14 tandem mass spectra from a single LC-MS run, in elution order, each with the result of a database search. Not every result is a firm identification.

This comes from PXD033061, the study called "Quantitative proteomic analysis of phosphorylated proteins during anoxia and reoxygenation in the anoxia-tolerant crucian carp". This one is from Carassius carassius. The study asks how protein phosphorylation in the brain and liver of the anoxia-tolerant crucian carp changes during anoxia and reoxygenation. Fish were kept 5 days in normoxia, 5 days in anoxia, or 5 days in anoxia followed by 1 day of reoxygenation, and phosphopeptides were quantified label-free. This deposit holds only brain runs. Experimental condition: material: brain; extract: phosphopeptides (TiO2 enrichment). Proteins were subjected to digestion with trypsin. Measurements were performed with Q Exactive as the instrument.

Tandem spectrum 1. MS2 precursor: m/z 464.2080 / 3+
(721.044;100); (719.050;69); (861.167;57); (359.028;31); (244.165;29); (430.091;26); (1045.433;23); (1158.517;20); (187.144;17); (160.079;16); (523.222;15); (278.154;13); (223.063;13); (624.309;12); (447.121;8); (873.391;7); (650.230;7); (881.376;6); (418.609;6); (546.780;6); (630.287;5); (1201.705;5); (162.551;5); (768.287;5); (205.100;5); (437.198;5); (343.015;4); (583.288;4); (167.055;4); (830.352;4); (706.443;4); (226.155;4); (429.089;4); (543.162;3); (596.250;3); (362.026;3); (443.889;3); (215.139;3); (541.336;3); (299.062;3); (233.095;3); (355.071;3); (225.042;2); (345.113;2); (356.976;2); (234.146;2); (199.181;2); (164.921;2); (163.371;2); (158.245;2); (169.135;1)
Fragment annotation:
ion	m/z
y2 +MK	278.154
y7	873.391
y7^2	437.198
y9 +GD	1045.433
y9^2	523.222
y10 +I	1158.517
y11^2 +T	630.287
b2 +MT	233.095
a2	205.100
Candidates:
  MTIGDSHQQDMK - fairly high
Calculated monoisotopic mass: 1389.6017 Da
Intensity explained: 16%
Precursor neutral mass: 1389.602 Da

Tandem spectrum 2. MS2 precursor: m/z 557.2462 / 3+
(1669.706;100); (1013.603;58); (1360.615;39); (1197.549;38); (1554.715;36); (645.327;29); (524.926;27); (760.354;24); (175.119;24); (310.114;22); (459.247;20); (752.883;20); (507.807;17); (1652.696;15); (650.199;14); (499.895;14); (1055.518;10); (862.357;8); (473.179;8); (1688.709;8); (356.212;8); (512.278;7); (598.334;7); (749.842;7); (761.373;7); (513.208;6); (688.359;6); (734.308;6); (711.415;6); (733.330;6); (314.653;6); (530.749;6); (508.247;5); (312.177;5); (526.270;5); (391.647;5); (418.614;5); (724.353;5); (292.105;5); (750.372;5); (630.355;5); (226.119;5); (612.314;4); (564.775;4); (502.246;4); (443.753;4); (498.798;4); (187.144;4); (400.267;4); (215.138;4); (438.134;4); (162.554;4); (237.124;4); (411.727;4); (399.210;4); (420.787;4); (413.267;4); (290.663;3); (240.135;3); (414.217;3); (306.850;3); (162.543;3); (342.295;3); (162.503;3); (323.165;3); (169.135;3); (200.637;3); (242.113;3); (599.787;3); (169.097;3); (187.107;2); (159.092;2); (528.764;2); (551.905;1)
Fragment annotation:
ion	m/z
y1 +R	175.119
y2 +H	312.177
y3 +F	459.247
y4 +W	645.327
y4^2	323.165
y5 +D	760.354
y7^2 +DK	502.246
y8^2 +G	530.749
y9 +H	1197.549
y10 +Y	1360.615
y11^3 +H	499.895
y12 +G	1554.715
b3 +DGH	310.114
b4 +Y	473.179
b7^2 +HGD	391.647
b9^2 +KD	513.208
y4-17^2	314.653
b3-18	292.105
Imm-W	159.092
Candidates:
  DGHYHGDKDWFHR - high
Calculated monoisotopic mass: 1668.7182 Da
Intensity explained: 39%
Precursor neutral mass: 1668.717 Da

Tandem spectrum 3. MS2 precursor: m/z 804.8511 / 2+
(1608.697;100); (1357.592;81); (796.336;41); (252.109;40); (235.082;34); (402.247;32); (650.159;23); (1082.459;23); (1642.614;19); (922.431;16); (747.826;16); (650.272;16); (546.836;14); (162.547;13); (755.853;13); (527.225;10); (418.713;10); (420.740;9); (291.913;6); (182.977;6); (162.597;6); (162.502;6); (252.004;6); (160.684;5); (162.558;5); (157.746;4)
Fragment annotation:
ion	m/z
y3 +NIR	402.247
y7	922.431
y8 +C[+57.0215]	1082.459
y10 +FQ	1357.592
y11^2 +H	747.826
b2 +NH	252.109
b2-17	235.082
precursor-17^2	796.336
precursor	1608.697
Candidates:
  NHFQC[+57.0215]QYNN[+0.9840]NIR - medium
  NHFQC[+57.0215]QYN[+0.9840]NNIR - very low
Too few site-determining ions to place the modification firmly.
Precursor neutral mass: 1607.688 Da

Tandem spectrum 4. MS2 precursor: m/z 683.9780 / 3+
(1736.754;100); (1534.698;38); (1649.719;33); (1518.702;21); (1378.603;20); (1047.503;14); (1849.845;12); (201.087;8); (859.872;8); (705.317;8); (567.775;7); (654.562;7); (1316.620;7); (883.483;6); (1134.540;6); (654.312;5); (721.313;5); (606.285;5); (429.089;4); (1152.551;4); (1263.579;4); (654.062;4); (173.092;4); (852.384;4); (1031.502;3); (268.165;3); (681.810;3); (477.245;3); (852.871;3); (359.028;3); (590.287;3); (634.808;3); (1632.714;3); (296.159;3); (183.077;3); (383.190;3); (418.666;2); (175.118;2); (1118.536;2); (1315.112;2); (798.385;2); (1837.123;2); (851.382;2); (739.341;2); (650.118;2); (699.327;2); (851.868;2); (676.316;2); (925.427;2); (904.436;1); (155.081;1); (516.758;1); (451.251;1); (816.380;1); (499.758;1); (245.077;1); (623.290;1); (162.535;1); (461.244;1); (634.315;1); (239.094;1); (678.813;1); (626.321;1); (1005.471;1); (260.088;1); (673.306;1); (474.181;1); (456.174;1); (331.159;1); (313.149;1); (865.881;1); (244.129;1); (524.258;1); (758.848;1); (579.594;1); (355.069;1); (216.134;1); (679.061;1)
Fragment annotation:
ion	m/z
y1 +R	175.118
y4 +SSQ	477.245
y5 +E	606.285
y6 +D	721.313
y9 +PTK	1047.503
y9^2	524.258
y10 +S	1134.540
y10^2	567.775
y11 +E	1263.579
y12 +D	1378.603
y13^2 +V	739.341
y14 +G	1534.698
y15 +N[+0.9840]	1649.719
y16 +S	1736.754
y16^3	579.594
y17 +I	1849.845
y17^2	925.427
b2 +EA	201.087
y11-18^2	623.290
y14-18^2	758.848
y15-17	1632.714
y16-18^2	859.872
b2-18	183.077
b3-18	296.159
b4-18	383.190
b7-18	654.312
a2	173.092
int. KD-28	216.134
int. KD	244.129
int. DE	245.077
int. SN[+0.9840]G	260.088
Candidates:
  EAISN[+0.9840]GVDESPTKDESSQR - high
Calculated monoisotopic mass: 2048.9134 Da
Intensity explained: 69%
Precursor neutral mass: 2048.912 Da

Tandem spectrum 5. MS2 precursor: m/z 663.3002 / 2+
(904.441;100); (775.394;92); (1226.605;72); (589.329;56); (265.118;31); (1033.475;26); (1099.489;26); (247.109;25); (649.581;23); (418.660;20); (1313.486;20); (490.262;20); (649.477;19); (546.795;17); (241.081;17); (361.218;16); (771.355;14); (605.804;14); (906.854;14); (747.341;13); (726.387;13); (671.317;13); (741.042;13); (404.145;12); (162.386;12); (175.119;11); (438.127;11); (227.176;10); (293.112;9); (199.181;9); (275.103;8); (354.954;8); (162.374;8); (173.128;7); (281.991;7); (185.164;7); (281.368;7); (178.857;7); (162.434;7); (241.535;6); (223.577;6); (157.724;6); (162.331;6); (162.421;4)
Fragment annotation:
ion	m/z
y1 +R	175.119
y3 +SV	361.218
y4 +E	490.262
y5 +V	589.329
y7 +GE	775.394
y8 +E	904.441
y9 +E	1033.475
b2 +EY	293.112
b2-18	275.103
b3-18	404.145
a2	265.118
Candidates:
  EYEEGEVESVR - fairly high
Calculated monoisotopic mass: 1324.5783 Da
Intensity explained: 45%
Precursor neutral mass: 1324.586 Da

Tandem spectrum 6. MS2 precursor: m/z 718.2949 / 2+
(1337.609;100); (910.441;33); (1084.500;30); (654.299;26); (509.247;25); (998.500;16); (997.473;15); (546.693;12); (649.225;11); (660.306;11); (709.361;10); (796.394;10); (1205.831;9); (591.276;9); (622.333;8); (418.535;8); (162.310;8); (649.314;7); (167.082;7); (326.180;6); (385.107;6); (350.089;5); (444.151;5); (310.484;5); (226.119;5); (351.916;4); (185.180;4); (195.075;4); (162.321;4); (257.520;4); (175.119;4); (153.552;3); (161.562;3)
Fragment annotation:
ion	m/z
y1 +R	175.119
y5	509.247
y6 +L	622.333
y7 +S	709.361
y8 +S	796.394
y9 +N	910.441
y10 +S	997.473
y11 +S	1084.500
y12^2 +P	591.276
Candidates:
  SS[+79.9663]PSSNSSLGGYGR - medium
  S[+79.9663]SPSSNSSLGGYGR - very low
Too few site-determining ions to place the modification firmly.
Precursor neutral mass: 1434.575 Da

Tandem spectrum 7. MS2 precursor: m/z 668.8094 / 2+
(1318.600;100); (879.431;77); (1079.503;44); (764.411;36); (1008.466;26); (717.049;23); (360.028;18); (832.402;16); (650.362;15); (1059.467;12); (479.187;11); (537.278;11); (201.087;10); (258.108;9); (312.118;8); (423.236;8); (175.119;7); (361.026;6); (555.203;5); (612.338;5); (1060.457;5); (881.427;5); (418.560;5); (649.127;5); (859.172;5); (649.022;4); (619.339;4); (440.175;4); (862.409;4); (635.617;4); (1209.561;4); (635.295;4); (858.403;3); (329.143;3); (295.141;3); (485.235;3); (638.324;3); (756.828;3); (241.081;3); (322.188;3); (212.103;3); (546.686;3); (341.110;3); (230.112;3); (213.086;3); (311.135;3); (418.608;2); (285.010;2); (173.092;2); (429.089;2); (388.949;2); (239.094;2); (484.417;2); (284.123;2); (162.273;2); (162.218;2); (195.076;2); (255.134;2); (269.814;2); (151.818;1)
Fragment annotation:
ion	m/z
y1 +R	175.119
y2 +F	322.188
y3 +T	423.236
y4 +N	537.278
y5 +L	650.362
y6 +N	764.411
y7 +N[+0.9840]	879.431
y8 +E	1008.466
y9 +A	1079.503
b2 +QE	258.108
b3 +A	329.143
y7-17	862.409
b2-17	241.081
b3-18	311.135
b3-17	312.118
b4-18	440.175
b5-18	555.203
a2	230.112
int. EA-28	173.092
int. EA	201.087
Candidates:
  QEAEN[+0.9840]NLNTFR - fairly high
Calculated monoisotopic mass: 1335.6055 Da
Intensity explained: 50%
Precursor neutral mass: 1335.604 Da

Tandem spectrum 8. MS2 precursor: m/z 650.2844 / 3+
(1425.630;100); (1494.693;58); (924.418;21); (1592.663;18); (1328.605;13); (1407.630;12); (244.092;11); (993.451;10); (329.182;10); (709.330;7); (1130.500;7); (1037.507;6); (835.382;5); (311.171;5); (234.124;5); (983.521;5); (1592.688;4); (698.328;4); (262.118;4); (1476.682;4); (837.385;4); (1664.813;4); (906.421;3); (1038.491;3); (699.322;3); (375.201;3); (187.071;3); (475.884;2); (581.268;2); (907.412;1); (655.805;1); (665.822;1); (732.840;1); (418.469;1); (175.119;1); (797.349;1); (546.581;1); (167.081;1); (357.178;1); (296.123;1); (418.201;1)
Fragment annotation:
ion	m/z
y1 +R	175.119
y5	698.328
y6 +H	835.382
y6^2	418.201
y7 +A	906.421
y8 +S	993.451
y9 +H	1130.500
y11 +PT	1328.605
y13 +PS[+79.9663]	1592.663
b2 +AN[+0.9840]	187.071
b3 +G	244.092
b4 +L	357.178
y11-18^2	655.805
y12-98^2	699.322
y13-98	1494.693
y15-98	1664.813
a4	329.182
Candidates:
  AN[+0.9840]GLPS[+79.9663]PTHSAHC[+57.0215]SLYR - fairly high
Calculated monoisotopic mass: 1947.8299 Da
Intensity explained: 44%
Precursor neutral mass: 1947.831 Da

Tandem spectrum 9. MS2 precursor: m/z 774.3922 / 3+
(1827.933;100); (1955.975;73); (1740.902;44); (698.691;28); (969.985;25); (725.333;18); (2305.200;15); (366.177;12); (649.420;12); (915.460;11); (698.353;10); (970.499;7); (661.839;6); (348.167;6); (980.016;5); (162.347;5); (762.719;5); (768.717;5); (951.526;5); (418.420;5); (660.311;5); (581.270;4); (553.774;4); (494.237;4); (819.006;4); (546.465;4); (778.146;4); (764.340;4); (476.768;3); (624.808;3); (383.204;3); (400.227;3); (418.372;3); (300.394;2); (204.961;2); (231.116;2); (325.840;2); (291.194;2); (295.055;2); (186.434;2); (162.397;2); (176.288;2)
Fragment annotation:
ion	m/z
y4	400.227
y9^2	476.768
y13^2	661.839
y17	1740.902
y18 +S	1827.933
y19 +Q	1955.975
y20^3 +H	698.353
b3 +N[+0.9840]LH	366.177
b4 +Q	494.237
b5 +S	581.270
y4-17	383.204
y19-17^2	969.985
b3-18	348.167
precursor-17^3	768.717
Candidates:
  N[+0.9840]LHQSGFTLSGPEEAPVRPAGR - fairly high
Calculated monoisotopic mass: 2320.1560 Da
Intensity explained: 65%
Precursor neutral mass: 2320.155 Da

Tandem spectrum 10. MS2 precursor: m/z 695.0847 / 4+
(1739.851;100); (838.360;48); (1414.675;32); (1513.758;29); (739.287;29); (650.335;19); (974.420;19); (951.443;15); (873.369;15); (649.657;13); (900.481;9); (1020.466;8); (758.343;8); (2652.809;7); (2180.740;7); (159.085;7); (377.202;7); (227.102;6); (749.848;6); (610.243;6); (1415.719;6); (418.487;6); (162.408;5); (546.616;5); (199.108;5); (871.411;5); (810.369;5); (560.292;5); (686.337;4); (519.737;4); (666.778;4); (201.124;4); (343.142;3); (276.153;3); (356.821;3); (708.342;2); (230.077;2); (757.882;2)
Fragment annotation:
ion	m/z
y2 +EK	276.153
y3 +T	377.202
y8	900.481
y12^2	650.335
y13 +N[+0.9840]	1414.675
y14 +V	1513.758
y16 +PE	1739.851
b5	610.243
b6 +E	739.287
b7 +V	838.360
b8 +L	951.443
b9^2 +S	519.737
b9-18	1020.466
a2	201.124
int. PE-28	199.108
int. PE	227.102
Candidates:
  DLHDEEVLSPEVN[+0.9840]GNEVHSSVITEK - fairly high
Calculated monoisotopic mass: 2776.3039 Da
Intensity explained: 70%
Precursor neutral mass: 2776.310 Da

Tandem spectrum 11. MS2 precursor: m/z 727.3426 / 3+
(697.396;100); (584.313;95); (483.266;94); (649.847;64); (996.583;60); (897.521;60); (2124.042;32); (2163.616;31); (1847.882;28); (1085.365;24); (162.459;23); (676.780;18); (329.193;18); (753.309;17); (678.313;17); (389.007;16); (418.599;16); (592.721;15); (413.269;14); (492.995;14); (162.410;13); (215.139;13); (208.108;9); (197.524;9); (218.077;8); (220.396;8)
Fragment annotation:
ion	m/z
y3 +PGR	329.193
y5 +PG	483.266
y6 +T	584.313
y7 +I	697.396
y9 +SL	897.521
y10 +V	996.583
b9	1085.365
b10^2 +V	592.721
int. IT	215.139
Candidates:
  RNS[+79.9663]TVDC[+57.0215]N[+0.9840]GVVSLITPGPGR - medium
  RN[+0.9840]S[+79.9663]TVDC[+57.0215]NGVVSLITPGPGR - very low
Precursor neutral mass: 2179.006 Da

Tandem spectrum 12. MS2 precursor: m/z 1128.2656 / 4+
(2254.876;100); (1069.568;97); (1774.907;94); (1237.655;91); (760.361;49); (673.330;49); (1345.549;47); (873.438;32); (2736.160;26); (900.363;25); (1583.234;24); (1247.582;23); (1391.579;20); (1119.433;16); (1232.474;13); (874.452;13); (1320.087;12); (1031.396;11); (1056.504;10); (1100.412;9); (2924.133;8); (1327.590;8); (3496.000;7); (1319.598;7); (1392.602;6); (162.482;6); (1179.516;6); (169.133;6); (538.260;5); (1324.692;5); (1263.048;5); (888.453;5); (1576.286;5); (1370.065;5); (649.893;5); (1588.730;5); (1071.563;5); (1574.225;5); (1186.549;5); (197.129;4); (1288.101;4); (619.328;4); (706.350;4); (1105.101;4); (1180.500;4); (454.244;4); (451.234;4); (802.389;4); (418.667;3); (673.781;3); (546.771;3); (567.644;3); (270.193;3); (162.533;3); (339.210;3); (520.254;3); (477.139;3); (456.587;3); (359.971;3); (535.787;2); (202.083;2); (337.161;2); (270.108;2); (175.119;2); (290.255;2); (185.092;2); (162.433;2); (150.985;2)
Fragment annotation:
ion	m/z
y1 +R	175.119
y6	673.330
y6^2	337.161
y7 +S	760.361
y8 +L	873.438
y10 +PV	1069.568
y12 +PA	1237.655
y12^2	619.328
y13 +S	1324.692
y17	1774.907
b2 +RL	270.193
b7	900.363
b8 +M	1031.396
b10 +SN	1232.474
b11 +L	1345.549
y29-17^2	1574.225
b3-98	339.210
b4-98	454.244
b7-98	802.389
b9-18	1100.412
b11-98	1247.582
int. PV-28	169.133
int. SP	185.092
int. PV	197.129
int. SN	202.083
int. PPQQS	538.260
Candidates:
  RLS[+79.9663]DSNFMSNLPNGYM[+15.9949]SDLQRPDPPQQSPAPVLSPGSQER at M+1 - low
  RLSDS[+79.9663]NFMSNLPNGYM[+15.9949]SDLQRPDPPQQSPAPVLSPGSQER at M+1 - very low
  RLSDSNFMS[+79.9663]NLPN[+0.9840]GYM[+15.9949]SDLQRPDPPQQSPAPVLSPGSQER - very low
Precursor neutral mass: 4509.033 Da (M+1 peak)

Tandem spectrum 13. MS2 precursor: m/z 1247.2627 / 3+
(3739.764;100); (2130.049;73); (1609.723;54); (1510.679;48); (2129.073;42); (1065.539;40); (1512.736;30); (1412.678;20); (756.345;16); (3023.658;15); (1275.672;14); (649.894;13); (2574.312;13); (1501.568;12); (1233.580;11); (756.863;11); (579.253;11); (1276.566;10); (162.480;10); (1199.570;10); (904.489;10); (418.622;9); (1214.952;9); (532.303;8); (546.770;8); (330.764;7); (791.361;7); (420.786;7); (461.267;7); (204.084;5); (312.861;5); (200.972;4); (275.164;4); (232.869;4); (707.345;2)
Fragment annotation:
ion	m/z
y4	461.267
y5 +A	532.303
y9	904.489
y20	2130.049
y20^2	1065.539
b13	1510.679
b14 +V	1609.723
y14-18	1512.736
b10-18^2	579.253
b13-98	1412.678
Candidates:
  RIQSDVTHS[+79.9663]AMFGVPVSQSTQQLQEATAEASLNK at M+1 - very low
  RIQS[+79.9663]DVTHSAMFGVPVSQSTQQLQEATAEASLNK at M+1 - very low
  RIQSDVT[+79.9663]HSAMFGVPVSQSTQQLQEATAEASLNK at M+1 - very low
Too few site-determining ions to place the modification firmly.
Precursor neutral mass: 3738.766 Da (M+1 peak)

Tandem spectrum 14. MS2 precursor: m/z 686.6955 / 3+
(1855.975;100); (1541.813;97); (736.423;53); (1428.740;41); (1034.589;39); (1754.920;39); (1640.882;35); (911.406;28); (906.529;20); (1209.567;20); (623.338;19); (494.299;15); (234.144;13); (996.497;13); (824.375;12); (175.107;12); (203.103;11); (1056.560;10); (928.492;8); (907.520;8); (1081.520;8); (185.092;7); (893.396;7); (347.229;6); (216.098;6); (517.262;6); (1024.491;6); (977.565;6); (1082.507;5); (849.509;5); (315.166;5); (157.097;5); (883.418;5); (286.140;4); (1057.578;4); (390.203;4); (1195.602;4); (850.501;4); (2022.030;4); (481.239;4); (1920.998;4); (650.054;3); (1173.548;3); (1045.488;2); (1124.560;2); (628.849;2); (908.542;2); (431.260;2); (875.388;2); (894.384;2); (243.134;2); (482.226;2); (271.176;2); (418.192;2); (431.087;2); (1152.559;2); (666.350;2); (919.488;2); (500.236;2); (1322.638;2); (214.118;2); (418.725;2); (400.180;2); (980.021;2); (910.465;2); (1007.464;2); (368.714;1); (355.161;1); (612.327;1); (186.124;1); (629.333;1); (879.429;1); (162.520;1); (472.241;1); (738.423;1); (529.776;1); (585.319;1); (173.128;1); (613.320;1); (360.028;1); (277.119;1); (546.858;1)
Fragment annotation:
ion	m/z
y2 +SK	234.144
y3 +L	347.229
y4 +F	494.299
y5 +E	623.338
y6 +I	736.423
y6^2	368.714
y7 +I	849.509
y8 +G	906.529
y9 +A	977.565
y10 +G	1034.589
y14	1428.740
y15 +L	1541.813
y16 +V	1640.882
y17 +N	1754.920
y18 +T	1855.975
y18^2	928.492
b2 +TT	203.103
b4 +TN	418.192
b5 +V	517.262
b8 +LGD[+21.9819]	824.375
b9 +S	911.406
b10 +I	1024.491
b11 +G	1081.520
b12 +A	1152.559
b13 +G	1209.567
y18-18^2	919.488
b2-18	185.092
b3-18	286.140
b4-18	400.180
b5-17	500.236
b6-17	613.320
b9-18	893.396
b9-17	894.384
b10-17	1007.464
a2	175.107
a9	883.418
a10	996.497
a12	1124.560
int. NV-28	186.124
int. NV	214.118
int. TN	216.098
int. IE	243.134
int. EF	277.119
int. TNV	315.166
int. IEF	390.203
Candidates:
  TTTNVLGDSIGAGIIEFLSK, carrying a sodium ion in place of a proton (+21.982 Da) at an undetermined site - fairly high
Precursor neutral mass: 2057.065 Da